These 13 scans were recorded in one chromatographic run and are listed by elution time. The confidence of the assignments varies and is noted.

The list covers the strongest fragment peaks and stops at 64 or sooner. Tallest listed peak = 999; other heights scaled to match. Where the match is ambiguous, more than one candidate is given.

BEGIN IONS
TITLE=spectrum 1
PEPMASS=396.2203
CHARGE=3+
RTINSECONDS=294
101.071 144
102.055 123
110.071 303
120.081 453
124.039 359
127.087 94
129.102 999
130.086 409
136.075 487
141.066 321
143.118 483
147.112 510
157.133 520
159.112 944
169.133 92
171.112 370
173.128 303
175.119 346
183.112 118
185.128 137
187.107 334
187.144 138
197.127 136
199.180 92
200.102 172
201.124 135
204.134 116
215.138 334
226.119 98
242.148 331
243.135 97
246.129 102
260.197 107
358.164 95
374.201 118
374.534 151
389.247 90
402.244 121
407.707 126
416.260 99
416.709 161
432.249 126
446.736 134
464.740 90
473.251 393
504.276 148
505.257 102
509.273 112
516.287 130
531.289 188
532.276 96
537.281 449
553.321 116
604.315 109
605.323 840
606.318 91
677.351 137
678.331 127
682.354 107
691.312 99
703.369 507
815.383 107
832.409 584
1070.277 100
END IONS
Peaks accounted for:
- y1-H2O, 129.102
- y7, 832.409
- y1, 147.112
- y6, 703.369
- a2, 143.118
- y10 2+, 537.281
- y1-NH3, 130.086
- y8 2+, 473.251
- b2, 171.112
- b3, 242.148
- y7 2+, 416.709
- imm Q, 101.071
- y7-H2O 2+, 407.707
- imm E, 102.055
- y7-NH3, 815.383
- y8-NH3 2+, 464.740
- y3, 389.247
Top candidate: LGAIEDQANKK
Posterior probability: 95%
Other candidates: n/a
Precursor neutral mass: 1185.639 Da

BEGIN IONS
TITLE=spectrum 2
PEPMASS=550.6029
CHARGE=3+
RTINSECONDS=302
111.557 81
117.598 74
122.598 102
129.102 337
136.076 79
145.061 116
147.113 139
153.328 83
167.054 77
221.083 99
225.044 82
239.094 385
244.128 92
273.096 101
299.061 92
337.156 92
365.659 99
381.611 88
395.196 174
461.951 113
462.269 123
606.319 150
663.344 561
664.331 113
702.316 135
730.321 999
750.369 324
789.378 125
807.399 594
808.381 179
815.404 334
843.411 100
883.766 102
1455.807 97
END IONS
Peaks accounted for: no assignments
Top candidate: unidentified
Precursor neutral mass: 1648.787 Da

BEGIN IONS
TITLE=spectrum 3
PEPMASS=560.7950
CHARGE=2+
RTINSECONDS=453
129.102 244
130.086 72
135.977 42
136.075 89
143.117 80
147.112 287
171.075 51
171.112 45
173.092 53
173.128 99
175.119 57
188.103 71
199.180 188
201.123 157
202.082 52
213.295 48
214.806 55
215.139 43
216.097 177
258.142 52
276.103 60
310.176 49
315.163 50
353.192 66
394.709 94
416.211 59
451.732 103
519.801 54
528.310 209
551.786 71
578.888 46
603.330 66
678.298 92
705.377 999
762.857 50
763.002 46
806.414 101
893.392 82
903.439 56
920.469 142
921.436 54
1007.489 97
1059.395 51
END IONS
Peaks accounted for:
- y7, 705.377
- y1, 147.112
- y1-H2O, 129.102
- int NT, 216.097
- b2, 201.123
- y9, 920.469
- y9-H2O 2+, 451.732
- y8, 806.414
- a2, 173.128
- y10, 1007.489
- y8-H2O 2+, 394.709
- y1-NH3, 130.086
- prec-H2O 2+, 551.786
- int NT-CO, 188.103
- y7 2+, 353.192
- b4, 416.211
- y9-NH3, 903.439
- int SN, 202.082
- b3, 315.163
Top candidate: LSNTPSSSSLK
Posterior probability: 85%
Other candidates: n/a
Precursor neutral mass: 1119.575 Da

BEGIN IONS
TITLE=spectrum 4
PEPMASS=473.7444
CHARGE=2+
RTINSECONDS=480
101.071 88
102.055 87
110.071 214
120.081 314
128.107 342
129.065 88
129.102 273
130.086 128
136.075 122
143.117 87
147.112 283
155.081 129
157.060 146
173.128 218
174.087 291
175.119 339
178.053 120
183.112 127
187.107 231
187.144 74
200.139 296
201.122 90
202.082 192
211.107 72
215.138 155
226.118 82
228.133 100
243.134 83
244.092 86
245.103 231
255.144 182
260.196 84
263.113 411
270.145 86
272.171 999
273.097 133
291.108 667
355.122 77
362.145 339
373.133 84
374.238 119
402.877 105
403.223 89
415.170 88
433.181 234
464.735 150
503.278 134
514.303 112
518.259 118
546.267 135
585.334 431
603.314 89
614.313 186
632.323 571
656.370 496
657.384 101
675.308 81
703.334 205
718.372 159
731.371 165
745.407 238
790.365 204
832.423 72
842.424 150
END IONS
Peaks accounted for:
- y5, 632.323
- a2, 174.087
- y1, 147.112
- y1-H2O, 129.102
- y6, 745.407
- b2, 202.082
- y5-H2O, 614.313
- prec-H2O 2+, 464.735
- y4, 503.278
- y1-NH3, 130.086
- y3, 374.238
- imm E, 102.055
- y2, 260.196
Top candidate: NSIEENIK
Posterior probability: 95%
Other candidates: n/a
Precursor neutral mass: 945.474 Da

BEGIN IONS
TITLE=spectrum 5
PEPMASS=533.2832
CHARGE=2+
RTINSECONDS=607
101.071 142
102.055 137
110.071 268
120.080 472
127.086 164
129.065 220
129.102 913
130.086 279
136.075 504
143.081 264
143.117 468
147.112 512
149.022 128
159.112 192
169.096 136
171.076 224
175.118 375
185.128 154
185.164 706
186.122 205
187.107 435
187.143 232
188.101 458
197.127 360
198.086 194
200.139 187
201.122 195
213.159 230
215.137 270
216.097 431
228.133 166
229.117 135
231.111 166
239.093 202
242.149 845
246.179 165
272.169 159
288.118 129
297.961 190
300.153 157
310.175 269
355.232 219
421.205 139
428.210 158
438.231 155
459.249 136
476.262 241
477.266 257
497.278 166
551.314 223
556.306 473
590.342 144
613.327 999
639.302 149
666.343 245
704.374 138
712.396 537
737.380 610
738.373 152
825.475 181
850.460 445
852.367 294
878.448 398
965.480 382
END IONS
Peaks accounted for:
- y1-H2O, 129.102
- y6, 737.380
- y1, 147.112
- imm Y, 136.075
- a2, 188.101
- y7, 850.460
- b2, 216.097
- y1-NH3, 130.086
- y2, 310.175
- y5, 666.343
- y8 2+, 476.262
- y4, 551.314
- b2-H2O, 198.086
- int ADIQ, 428.210
- int LAD, 300.153
- y3, 438.231
- b7-H2O, 738.373
- imm Q, 101.071
- y3-NH3, 421.205
Top candidate: NTLADIQYK
Posterior probability: 99%
Other candidates: n/a
Precursor neutral mass: 1064.552 Da
Probably mixed in: GAILVGPPGTGK, charge 2, m/z 533.82; its peaks: b2 129.065, b3 242.149, b4 355.232, y6 556.306, y7 613.327, y8 712.396, y9 825.475

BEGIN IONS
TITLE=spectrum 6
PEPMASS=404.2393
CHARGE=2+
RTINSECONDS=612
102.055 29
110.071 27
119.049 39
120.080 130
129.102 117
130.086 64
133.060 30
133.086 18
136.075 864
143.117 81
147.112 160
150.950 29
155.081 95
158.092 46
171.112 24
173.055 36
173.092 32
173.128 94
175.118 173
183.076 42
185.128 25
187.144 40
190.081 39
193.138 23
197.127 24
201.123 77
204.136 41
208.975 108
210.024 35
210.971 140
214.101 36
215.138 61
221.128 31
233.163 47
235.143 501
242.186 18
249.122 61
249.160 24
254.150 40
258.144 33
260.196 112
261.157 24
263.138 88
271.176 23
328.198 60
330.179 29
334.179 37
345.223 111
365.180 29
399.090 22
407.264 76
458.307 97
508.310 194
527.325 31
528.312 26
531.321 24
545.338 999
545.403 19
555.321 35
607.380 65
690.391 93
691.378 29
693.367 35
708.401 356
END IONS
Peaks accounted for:
- y5, 545.338
- imm Y, 136.075
- a2, 235.143
- y6, 708.401
- y1, 175.118
- y3, 345.223
- y4, 458.307
- int SL-CO, 173.128
- y6-H2O, 690.391
- b2, 263.138
- int LG-CO, 143.117
- int SL, 201.123
- y3-NH3, 328.198
- y1-NH3, 158.092
- int SLG, 258.144
- y5-H2O, 527.325
- y6-NH3, 691.378
- y5-NH3, 528.312
- int LG, 171.112
- y2-NH3, 271.176
Top candidate: VYSLGIR
Posterior probability: 95%
Other candidates: n/a
Precursor neutral mass: 806.464 Da

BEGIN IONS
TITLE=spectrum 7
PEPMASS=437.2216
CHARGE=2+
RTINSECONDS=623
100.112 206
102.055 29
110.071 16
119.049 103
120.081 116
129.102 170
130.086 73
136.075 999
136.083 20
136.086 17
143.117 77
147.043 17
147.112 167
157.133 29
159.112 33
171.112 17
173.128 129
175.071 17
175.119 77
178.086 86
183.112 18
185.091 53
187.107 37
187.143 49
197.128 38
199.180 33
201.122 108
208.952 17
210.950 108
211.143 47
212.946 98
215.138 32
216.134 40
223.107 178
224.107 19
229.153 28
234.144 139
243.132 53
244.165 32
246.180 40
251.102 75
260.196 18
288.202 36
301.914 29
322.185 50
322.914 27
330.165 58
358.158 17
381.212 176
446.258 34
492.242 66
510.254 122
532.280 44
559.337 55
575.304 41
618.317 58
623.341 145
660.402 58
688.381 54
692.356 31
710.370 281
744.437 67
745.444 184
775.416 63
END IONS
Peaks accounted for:
- imm Y, 136.075
- y6, 710.370
- a2, 223.107
- y3, 381.212
- y1-H2O, 129.102
- y1, 147.112
- y5, 623.341
- y2, 234.144
- int SI-CO, 173.128
- y4, 510.254
- imm F, 120.081
- int SI, 201.122
- b2, 251.102
- y1-NH3, 130.086
- y4-H2O, 492.242
- int SIE, 330.165
- int IE, 243.132
- y2-H2O, 216.134
- int IE-CO, 215.138
- y6-H2O, 692.356
- imm E, 102.055
- int SI-H2O, 183.112
Top candidate: YSIEFSK
Posterior probability: 98%
Other candidates: n/a
Precursor neutral mass: 872.429 Da

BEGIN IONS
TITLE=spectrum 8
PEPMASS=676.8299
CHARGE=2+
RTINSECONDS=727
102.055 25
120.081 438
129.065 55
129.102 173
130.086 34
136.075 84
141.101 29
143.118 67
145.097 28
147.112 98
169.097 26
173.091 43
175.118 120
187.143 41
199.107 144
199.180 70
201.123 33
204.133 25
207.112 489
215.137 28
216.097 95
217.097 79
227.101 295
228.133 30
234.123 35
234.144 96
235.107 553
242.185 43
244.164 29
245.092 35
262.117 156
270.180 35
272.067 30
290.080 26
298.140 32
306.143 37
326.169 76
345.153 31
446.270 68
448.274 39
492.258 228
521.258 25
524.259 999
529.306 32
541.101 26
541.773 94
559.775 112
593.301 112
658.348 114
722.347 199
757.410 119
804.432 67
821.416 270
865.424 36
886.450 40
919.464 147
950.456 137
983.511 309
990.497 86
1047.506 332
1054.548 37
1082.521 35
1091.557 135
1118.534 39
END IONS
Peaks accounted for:
- y9 2+, 524.259
- b2, 235.107
- a2, 207.112
- imm F, 120.081
- y9, 1047.506
- y9-CH4SO, 983.511
- int PE, 227.101
- y7, 821.416
- y9-CH4SO 2+, 492.258
- y6, 722.347
- int PE-CO, 199.107
- y8, 950.456
- y1, 175.118
- y6-CH4SO, 658.348
- y10 2+, 559.775
- y5, 593.301
- b2-H2O, 217.097
- int PEV, 326.169
- y4, 446.270
- int TL-CO, 187.143
- y10-CH4SO, 1054.548
- b3, 306.143
- int APE, 298.140
- y5-CH4SO, 529.306
- int AP-CO, 141.101
- int TL, 215.137
- int AP, 169.097
- imm E, 102.055
Top candidate: SFAPEVEM(ox)GTLR
Posterior probability: 99%
Other candidates: n/a
Precursor neutral mass: 1351.645 Da

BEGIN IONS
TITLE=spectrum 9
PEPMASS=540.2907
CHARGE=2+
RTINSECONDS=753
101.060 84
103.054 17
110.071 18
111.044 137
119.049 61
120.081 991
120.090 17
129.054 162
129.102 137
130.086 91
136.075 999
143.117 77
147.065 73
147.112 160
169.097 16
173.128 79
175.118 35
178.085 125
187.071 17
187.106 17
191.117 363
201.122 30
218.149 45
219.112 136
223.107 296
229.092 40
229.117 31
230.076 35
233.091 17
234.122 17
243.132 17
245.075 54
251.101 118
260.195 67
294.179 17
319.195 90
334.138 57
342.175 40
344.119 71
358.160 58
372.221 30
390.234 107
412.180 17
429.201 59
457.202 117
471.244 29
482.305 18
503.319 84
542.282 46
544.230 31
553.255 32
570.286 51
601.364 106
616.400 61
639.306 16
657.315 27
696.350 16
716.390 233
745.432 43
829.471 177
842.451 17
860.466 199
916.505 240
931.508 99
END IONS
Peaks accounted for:
- imm Y, 136.075
- a2, 223.107
- y8, 916.505
- y6, 716.390
- y7, 829.471
- y1, 147.112
- y1-H2O, 129.102
- b2, 251.101
- int IDNN, 457.202
- y5, 601.364
- y1-NH3, 130.086
- int DNN, 344.119
- y2, 260.195
- int NNI, 342.175
- b2-H2O, 233.091
Top candidate: YSIDNNILK
Posterior probability: 95%
Other candidates: n/a
Precursor neutral mass: 1078.567 Da
Probably mixed in: FADELIATAK, charge 2, m/z 539.79; its peaks: y2 218.149, b2 219.112, y3 319.195, b3 334.138, y4 390.234, y5 503.319, y6 616.400, y8 860.466, y9 931.508

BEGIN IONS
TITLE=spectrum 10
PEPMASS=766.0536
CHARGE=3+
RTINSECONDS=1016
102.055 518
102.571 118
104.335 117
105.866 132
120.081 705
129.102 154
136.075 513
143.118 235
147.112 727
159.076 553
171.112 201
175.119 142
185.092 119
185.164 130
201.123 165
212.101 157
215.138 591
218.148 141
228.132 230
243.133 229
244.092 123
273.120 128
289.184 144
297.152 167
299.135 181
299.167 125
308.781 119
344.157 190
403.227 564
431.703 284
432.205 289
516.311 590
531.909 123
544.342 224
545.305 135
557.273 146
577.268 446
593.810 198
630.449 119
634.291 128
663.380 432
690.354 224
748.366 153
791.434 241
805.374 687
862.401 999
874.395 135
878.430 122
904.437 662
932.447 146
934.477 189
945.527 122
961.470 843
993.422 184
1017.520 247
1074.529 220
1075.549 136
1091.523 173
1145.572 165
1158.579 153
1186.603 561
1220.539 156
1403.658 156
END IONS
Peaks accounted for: no assignments
Top candidate: none found
Precursor neutral mass: 2295.139 Da

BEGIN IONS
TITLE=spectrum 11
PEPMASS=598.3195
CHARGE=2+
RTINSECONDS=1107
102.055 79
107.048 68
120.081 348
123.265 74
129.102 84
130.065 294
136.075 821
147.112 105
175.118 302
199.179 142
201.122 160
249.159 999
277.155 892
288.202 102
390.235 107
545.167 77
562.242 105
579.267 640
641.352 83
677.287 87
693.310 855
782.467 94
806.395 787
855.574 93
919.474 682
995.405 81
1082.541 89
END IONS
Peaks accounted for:
- a2, 249.159
- b2, 277.155
- y5, 693.310
- imm Y, 136.075
- y6, 806.395
- y7, 919.474
- y4, 579.267
- imm F, 120.081
- y1, 175.118
- b3, 390.235
- y4-NH3, 562.242
- y8, 1082.541
Top candidate: LYIINPFC(cam)R
Posterior probability: 95%
Other candidates: n/a
Precursor neutral mass: 1194.624 Da

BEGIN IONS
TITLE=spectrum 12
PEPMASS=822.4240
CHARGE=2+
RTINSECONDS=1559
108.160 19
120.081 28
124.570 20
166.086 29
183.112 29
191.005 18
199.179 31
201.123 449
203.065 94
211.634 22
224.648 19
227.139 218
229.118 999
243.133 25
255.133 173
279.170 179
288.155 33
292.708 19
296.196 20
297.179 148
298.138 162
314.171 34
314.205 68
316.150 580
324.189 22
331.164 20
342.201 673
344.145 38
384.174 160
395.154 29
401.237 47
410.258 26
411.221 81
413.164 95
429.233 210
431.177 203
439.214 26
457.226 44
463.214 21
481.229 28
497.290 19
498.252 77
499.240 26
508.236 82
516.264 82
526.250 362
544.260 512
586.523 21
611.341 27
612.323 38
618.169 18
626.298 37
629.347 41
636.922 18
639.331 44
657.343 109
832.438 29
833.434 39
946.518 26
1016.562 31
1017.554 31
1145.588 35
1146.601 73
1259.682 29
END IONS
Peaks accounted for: no assignments
Top candidate: no reliable match
Precursor neutral mass: 1642.833 Da

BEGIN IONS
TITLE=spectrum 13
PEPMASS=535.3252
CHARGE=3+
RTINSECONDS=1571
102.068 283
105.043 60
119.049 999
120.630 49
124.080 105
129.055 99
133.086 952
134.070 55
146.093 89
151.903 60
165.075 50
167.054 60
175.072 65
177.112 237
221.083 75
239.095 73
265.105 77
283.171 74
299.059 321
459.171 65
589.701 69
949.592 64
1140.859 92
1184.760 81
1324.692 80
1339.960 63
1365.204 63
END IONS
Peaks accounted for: no assignments
Top candidate: no confident match
Precursor neutral mass: 1602.954 Da

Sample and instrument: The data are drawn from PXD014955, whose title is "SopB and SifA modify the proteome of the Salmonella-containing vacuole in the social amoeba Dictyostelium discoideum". Species in the dataset: Dictyostelium discoideum and Salmonella enterica subsp. enterica serovar Typhimurium str. 14028S. Recorded for this sample: fraction: gel slice 4. Digestion protease: trypsin. Spectra were recorded on Q Exactive using HCD fragmentation.